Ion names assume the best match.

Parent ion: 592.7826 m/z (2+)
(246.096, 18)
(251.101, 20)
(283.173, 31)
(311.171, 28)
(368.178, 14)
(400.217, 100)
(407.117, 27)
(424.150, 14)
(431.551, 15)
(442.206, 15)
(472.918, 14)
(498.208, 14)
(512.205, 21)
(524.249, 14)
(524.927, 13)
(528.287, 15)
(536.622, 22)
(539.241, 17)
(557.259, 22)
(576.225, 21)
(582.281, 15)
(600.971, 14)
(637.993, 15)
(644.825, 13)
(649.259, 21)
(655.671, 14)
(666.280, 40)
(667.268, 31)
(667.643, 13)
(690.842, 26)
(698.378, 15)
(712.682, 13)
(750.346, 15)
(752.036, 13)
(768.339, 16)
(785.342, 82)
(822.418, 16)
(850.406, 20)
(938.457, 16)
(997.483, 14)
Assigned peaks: internal PGGV at 311.17, y(5) at 400.22, b(4)-17 at 424.15, b(5) at 512.21, internal PDATAT at 557.26, b(7)-18 at 666.28, b(7)-17 at 667.27, b(8) at 785.34, y(11)-18 at 938.46
Suggested sequence: NNPDATATPGGVA
Match probability: 0.60

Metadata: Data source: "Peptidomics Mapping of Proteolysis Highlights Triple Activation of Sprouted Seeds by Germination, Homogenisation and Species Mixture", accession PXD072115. Spectra from timsTOF Pro.